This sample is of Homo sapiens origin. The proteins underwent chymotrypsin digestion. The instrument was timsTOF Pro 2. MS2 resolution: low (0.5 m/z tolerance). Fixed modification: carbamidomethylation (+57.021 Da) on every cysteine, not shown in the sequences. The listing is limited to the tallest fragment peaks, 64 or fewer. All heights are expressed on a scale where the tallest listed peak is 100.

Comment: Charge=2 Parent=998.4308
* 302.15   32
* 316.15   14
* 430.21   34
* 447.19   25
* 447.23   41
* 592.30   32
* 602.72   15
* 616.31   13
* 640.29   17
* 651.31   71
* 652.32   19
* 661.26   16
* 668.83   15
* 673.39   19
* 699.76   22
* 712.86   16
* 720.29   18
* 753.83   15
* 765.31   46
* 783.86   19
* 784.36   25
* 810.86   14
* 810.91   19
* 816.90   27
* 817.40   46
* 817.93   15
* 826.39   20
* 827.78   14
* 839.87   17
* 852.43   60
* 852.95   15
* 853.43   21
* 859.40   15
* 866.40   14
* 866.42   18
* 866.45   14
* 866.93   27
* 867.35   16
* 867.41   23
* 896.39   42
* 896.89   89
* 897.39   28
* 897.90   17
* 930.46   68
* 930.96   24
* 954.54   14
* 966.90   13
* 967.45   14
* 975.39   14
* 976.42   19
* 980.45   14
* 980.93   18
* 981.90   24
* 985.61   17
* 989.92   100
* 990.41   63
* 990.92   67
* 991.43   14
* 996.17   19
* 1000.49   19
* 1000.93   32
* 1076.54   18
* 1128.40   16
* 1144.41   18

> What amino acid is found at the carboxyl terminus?
Tryptophan, written W.

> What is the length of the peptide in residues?
The peptide has 16 residues.

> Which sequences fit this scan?
FHPEELVDYTSCAQNW, 99%

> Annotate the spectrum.
447.23: y3
640.29: b5
661.26: y5-NH3
765.31: y6
852.43: b7
866.42: y7
896.39: b15^2
967.45: b8
990.41: precursor-NH3^2
1144.41: y9